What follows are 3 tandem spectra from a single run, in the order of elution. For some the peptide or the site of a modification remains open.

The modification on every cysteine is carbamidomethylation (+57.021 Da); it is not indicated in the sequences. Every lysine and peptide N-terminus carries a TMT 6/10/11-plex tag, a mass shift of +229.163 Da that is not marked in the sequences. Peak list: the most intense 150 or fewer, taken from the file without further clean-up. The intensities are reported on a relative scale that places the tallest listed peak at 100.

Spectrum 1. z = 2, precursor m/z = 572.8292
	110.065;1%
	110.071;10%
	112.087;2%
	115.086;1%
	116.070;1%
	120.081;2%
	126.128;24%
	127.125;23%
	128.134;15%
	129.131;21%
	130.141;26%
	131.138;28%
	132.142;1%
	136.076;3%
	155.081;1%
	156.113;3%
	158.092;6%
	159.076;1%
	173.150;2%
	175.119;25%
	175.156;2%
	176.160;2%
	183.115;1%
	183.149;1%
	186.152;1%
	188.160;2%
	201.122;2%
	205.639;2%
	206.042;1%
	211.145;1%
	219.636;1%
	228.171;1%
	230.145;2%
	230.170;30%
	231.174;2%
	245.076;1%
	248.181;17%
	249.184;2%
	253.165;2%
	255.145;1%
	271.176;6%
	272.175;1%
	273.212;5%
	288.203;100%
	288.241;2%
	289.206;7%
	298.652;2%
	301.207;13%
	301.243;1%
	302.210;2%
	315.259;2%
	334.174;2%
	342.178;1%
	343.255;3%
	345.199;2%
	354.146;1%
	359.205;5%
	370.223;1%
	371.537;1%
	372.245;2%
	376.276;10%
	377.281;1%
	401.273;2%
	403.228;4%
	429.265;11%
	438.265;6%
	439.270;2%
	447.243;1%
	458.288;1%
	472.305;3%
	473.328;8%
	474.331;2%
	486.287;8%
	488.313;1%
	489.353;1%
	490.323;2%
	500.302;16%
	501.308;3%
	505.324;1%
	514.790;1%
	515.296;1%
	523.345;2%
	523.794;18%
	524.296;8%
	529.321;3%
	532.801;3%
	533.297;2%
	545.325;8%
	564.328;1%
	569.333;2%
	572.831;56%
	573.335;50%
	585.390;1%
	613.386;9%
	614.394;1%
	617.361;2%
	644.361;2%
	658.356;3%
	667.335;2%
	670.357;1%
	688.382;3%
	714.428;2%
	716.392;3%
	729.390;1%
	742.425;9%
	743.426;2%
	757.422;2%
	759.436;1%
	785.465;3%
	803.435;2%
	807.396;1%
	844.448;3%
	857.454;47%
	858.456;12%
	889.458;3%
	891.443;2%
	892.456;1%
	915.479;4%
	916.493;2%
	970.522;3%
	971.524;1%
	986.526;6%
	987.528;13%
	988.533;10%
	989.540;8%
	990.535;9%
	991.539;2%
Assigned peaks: [(175.119, "y1+"), (288.203, "y2+"), (403.228, "y3+"), (716.392, "y6+"), (429.265, "b2+"), (500.302, "b3+"), (613.386, "b4+"), (742.425, "b5+"), (857.454, "b6+"), (158.092, "y1-NH3+"), (271.176, "y2-NH3+"), (401.273, "a2+"), (472.305, "a3+"), (585.390, "a4+"), (714.428, "a5+"), (572.831, "precursor++"), (245.076, "internal-ED"), (112.087, "imm R-NH3"), (230.170, "cleaved tag"), (126.128, "tag reporter"), (127.125, "tag reporter"), (128.134, "tag reporter"), (129.131, "tag reporter"), (130.141, "tag reporter"), (131.138, "tag reporter"), (132.142, "tag reporter isotope"), (231.174, "cleaved tag isotope"), (289.206, "y2+ isotope"), (501.308, "b3+ isotope"), (573.335, "precursor++ isotope"), (614.394, "b4+ isotope"), (743.426, "b5+ isotope"), (858.456, "b6+ isotope")]
Peptide: QAALEDLR
Probability: 80%
Not ruled out: AQALEDLR, probability 10%
The order of two neighbouring residues is in doubt.

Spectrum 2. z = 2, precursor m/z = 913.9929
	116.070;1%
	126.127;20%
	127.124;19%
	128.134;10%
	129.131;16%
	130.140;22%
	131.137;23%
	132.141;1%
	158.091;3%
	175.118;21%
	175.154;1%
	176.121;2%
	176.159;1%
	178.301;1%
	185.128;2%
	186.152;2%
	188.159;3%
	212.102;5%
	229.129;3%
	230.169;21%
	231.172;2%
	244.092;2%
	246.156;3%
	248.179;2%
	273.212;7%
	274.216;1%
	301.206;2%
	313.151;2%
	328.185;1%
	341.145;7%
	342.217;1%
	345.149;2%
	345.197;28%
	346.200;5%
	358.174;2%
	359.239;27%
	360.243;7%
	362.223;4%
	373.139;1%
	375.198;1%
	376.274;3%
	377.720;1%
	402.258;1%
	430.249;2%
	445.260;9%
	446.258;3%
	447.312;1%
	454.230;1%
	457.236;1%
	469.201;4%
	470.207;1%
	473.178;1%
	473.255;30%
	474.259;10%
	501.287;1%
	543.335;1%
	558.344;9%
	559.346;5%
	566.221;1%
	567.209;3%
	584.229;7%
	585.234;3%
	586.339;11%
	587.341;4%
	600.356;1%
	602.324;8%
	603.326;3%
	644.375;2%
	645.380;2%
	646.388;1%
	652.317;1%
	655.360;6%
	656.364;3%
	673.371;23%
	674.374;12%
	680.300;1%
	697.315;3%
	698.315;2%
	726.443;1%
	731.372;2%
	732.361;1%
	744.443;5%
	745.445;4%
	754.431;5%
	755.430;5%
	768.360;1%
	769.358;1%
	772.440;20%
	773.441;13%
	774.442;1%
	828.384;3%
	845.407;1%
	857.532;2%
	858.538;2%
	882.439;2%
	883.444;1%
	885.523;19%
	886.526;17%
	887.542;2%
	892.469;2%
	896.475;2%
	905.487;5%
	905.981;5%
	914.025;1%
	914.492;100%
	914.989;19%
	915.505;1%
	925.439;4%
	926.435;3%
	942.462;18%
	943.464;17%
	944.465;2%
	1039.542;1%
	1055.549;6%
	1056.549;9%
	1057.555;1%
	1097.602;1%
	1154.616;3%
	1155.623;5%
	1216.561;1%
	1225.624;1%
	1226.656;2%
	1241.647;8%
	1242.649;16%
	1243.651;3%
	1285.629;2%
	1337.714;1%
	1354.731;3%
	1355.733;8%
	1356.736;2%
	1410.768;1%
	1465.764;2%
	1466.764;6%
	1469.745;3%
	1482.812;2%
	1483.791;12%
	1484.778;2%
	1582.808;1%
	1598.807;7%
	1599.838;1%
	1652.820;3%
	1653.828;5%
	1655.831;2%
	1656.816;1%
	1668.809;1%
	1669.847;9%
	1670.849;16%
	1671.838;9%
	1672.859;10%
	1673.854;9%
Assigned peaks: [(175.118, "y1+"), (246.156, "y2+"), (359.239, "y3+"), (602.324, "y5+"), (731.372, "y6+"), (845.407, "y7+"), (942.462, "y8+"), (1055.549, "y9+"), (1154.616, "y10+"), (1241.647, "y11+"), (1354.731, "y12+"), (345.197, "b1+"), (473.255, "b2+"), (586.339, "b3+"), (673.371, "b4+"), (772.440, "b5+"), (885.523, "b6+"), (158.091, "y1-NH3+"), (229.129, "y2-NH3+"), (342.217, "y3-NH3+"), (457.236, "y4-NH3+"), (828.384, "y7-NH3+"), (925.439, "y8-NH3+"), (1337.714, "y12-NH3+"), (1465.764, "y13-NH3+"), (655.360, "b4-H2O+"), (754.431, "b5-H2O+"), (445.260, "a2+"), (558.344, "a3+"), (645.380, "a4+"), (744.443, "a5+"), (857.532, "a6+"), (905.487, "precursor-NH3++"), (185.128, "internal-LA"), (212.102, "internal-PN"), (244.092, "internal-NE"), (341.145, "internal-PNE"), (454.230, "internal-LPNE"), (469.201, "internal-PNEQ"), (584.229, "internal-PNEQD"), (697.315, "internal-PNEQDL"), (230.169, "cleaved tag"), (126.127, "tag reporter"), (127.124, "tag reporter"), (128.134, "tag reporter"), (129.131, "tag reporter"), (130.140, "tag reporter"), (131.137, "tag reporter"), (132.141, "tag reporter isotope"), (176.121, "y1+ isotope"), (231.172, "cleaved tag isotope"), (346.200, "b1+ isotope"), (360.243, "y3+ isotope"), (470.207, "internal-PNEQ isotope"), (474.259, "b2+ isotope"), (559.346, "a3+ isotope"), (585.234, "internal-PNEQD isotope"), (587.341, "b3+ isotope"), (603.326, "y5+ isotope"), (646.388, "a4+ isotope"), (656.364, "b4-H2O+ isotope"), (674.374, "b4+ isotope"), (698.315, "internal-PNEQDL isotope"), (745.445, "a5+ isotope"), (773.441, "b5+ isotope"), (774.442, "b5+ 2nd isotope"), (858.538, "a6+ isotope"), (886.526, "b6+ isotope"), (905.981, "precursor-NH3++ isotope"), (926.435, "y8-NH3+ isotope"), (943.464, "y8+ isotope"), (944.465, "y8+ 2nd isotope")]
Peptide: DQISVLPNEQDLAR
Probability: 99%
Formula: C75[13C]4H132N21[15N]O27
Precursor mass error: -1.3 ppm
Bond coverage: 12 of 13
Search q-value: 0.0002
Organism: Mus musculus

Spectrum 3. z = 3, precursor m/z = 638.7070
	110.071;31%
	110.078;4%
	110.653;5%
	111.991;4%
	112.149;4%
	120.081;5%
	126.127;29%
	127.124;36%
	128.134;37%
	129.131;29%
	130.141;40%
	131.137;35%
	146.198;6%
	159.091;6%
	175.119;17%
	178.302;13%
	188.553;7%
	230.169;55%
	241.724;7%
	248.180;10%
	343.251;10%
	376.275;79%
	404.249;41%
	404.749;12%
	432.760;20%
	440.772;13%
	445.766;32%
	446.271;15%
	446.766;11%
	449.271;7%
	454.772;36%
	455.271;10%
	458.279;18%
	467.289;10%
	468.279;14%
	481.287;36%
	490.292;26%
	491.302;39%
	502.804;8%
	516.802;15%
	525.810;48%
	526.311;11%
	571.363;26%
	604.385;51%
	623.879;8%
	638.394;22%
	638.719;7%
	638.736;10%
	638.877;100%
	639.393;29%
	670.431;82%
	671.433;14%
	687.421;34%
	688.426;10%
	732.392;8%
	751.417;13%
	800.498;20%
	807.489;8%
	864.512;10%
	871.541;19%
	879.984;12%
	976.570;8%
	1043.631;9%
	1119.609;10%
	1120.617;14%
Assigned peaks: [(376.275, "y1+"), (491.302, "y2+"), (604.385, "y3+"), (751.417, "y4+"), (864.512, "y5+"), (432.760, "y5++"), (468.279, "y6++"), (343.251, "b1+"), (458.279, "b2+"), (571.363, "b3+"), (670.431, "b4+"), (807.489, "b5+"), (404.249, "b5++"), (454.772, "b6++"), (490.292, "b7++"), (525.810, "b8++"), (687.421, "y4-CH4SO+"), (871.541, "y6-CH4SO+"), (1043.631, "y8-CH4SO+"), (445.766, "b6-H2O++"), (481.287, "b7-H2O++"), (516.802, "b8-H2O++"), (110.071, "imm H"), (230.169, "cleaved tag"), (126.127, "tag reporter"), (127.124, "tag reporter"), (128.134, "tag reporter"), (129.131, "tag reporter"), (130.141, "tag reporter"), (131.137, "tag reporter"), (404.749, "b5++ isotope"), (446.271, "b6-H2O++ isotope"), (455.271, "b6++ isotope"), (526.311, "b8++ isotope"), (671.433, "b4+ isotope"), (688.426, "y4-CH4SO+ isotope")]
Peptide: LDLVHTAALM[Oxidation]LDK
Probability: 99%
Formula: C80[13C]8H150N18[15N]2O24S
Precursor mass error: -3.7 ppm
Bond coverage: 12 of 12
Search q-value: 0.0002

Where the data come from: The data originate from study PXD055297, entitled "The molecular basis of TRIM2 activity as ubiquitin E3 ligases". Organisms in this study: Homo sapiens and Mus musculus. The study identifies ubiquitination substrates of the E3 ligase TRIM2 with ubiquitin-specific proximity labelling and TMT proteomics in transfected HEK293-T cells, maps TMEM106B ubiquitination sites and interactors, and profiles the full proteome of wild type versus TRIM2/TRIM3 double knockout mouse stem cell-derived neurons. Experimental condition: method: TMT isobaric labelling, high pH reversed-phase fractionation, nanoLC-MS/MS DDA; fraction: fraction 7. Cleavage enzyme: trypsin. Tandem mass spectra were obtained by HCD.